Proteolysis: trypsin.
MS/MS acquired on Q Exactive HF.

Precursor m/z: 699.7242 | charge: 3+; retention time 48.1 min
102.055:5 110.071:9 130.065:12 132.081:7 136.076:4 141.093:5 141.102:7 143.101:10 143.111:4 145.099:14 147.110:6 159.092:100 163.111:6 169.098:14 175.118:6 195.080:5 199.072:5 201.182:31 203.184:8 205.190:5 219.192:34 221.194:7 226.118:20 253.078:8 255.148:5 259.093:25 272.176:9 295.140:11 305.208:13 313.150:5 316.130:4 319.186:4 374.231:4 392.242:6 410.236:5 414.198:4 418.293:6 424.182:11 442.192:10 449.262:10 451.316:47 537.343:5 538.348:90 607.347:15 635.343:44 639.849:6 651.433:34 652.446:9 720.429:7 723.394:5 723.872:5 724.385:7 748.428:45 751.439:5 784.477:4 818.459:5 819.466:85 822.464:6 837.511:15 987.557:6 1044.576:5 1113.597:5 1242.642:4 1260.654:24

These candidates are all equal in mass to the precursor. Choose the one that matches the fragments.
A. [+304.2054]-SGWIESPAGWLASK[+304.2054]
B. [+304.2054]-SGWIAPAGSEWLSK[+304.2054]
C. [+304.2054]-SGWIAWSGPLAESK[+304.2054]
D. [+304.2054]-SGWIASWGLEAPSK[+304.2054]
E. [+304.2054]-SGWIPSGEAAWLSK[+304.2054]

B
Ion types: b and y; matched: 6 for A, 13 for B, 8 for C, 8 for D and 9 for E.

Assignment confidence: very high
Peak assignments: y1 +K[+304.2054] 451.316 | y2 +S 538.348 | y3 +L 651.433 | y4 +W 837.511 | y9 2+ 639.849 | b1 +[+304.2054]-S 392.242 | b2 +G 449.262 | b3 +W 635.343 | b4 +I 748.428 | b5 +A 819.466 | b7 +PA 987.557 | b8 +G 1044.576 | b10 +SE 1260.654 | y11-NH3 2+ 723.394 | b9-H2O 1113.597 | b10-H2O 1242.642 | a3 607.347 | a4 720.429 | int AP-CO 141.102 | int AP 169.098 | int PAG 226.118 | int PAGS 313.150 | int EW 316.130 | int PAGSE 442.192 | E immonium 102.055 | W immonium 159.092